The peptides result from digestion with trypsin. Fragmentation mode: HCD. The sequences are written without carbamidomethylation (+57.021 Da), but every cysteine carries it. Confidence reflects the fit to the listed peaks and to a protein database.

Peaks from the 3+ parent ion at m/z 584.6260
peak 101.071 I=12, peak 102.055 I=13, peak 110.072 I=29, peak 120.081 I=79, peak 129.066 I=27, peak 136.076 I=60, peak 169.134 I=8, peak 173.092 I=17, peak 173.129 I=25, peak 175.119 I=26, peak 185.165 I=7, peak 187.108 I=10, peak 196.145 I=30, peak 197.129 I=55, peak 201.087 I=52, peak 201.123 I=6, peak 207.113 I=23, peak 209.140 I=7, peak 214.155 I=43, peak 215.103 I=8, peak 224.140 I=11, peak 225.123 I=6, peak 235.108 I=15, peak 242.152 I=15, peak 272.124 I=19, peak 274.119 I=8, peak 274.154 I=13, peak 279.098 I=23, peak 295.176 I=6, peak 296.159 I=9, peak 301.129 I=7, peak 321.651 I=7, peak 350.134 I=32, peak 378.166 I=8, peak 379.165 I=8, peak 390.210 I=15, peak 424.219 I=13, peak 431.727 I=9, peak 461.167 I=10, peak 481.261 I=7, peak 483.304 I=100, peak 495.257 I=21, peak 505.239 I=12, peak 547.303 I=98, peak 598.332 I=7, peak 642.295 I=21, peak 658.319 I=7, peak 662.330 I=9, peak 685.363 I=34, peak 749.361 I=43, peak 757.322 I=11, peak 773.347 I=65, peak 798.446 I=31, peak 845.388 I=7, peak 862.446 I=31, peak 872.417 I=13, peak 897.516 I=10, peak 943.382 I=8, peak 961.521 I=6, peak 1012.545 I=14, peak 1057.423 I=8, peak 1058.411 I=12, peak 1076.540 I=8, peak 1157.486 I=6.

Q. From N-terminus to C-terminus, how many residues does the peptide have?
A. The peptide is 15 residues long.

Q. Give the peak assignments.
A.
175.119 → y1 +R
547.303 → y4 +PM[+15.9949]K
274.154 → y4^2+
662.330 → y5 +D
749.361 → y6 +S
862.446 → y7 +L
431.727 → y7^2+
961.521 → y8 +V
481.261 → y8^2+
1076.540 → y9 +D
242.152 → b2 +QI
483.304 → y4-CH4SO
598.332 → y5-CH4SO
685.363 → y6-CH4SO
798.446 → y7-CH4SO
897.516 → y8-CH4SO
1012.545 → y9-CH4SO
224.140 → b2-H2O
225.123 → b2-NH3
295.176 → b3-H2O
296.159 → b3-NH3
424.219 → b4-H2O
495.257 → b5-H2O
658.319 → b6-H2O
773.347 → b7-H2O
872.417 → b8-H2O
101.071 → a1
214.155 → a2
272.124 → internal AEA
350.134 → internal AYD
378.166 → internal YDV
102.055 → immonium E
136.076 → immonium Y

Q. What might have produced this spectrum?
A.
1) QIAEAYDVLSDPM[+15.9949]KR (99%)

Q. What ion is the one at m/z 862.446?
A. The signal at m/z 862.446 is annotated y7: the last 7 residues (LSDPMKR), charge 1+.

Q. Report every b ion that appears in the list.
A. b2.

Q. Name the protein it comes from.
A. DnaJ homolog subfamily B member 13 (DNAJB13, P59910), residues 47 to 61.

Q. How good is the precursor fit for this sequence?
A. The error is +0.1 ppm relative to the theoretical m/z of 584.6259.